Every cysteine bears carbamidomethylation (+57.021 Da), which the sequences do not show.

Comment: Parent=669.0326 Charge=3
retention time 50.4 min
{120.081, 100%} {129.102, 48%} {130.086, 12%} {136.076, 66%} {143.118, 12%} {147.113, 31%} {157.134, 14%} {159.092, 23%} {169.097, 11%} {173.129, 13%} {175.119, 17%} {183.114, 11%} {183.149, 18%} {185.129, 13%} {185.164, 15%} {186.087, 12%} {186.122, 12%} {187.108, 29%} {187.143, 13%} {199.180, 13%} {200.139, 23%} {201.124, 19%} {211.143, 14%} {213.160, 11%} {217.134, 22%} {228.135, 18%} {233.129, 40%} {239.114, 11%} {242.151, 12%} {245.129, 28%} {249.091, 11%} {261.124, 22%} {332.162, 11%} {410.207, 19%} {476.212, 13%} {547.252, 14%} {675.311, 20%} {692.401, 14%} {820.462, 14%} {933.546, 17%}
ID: M[Oxidation]TNIAQIANVLQSMILTK
Confidence: 90%
Calculated mass: 2004.0748 Da
Bonds covered: 8 of 17
Order not shown by the fragments: M1-T2, N3-I4, I7-V10, S13-T17
Fragment assignments:
| m/z | ion |
|---|---|
| 129.102 | y1-H2O |
| 130.086 | y1-NH3 |
| 147.113 | y1 |
| 249.091 | b2 |
| 476.212 | b4 |
| 547.252 | b5 |
| 675.311 | b6 |
| 692.401 | y6 |
| 820.462 | y7 |
| 933.546 | y8 |

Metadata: Proteolysis was carried out with trypsin. Peptides were fragmented with HCD and the spectra were recorded on Q Exactive HF.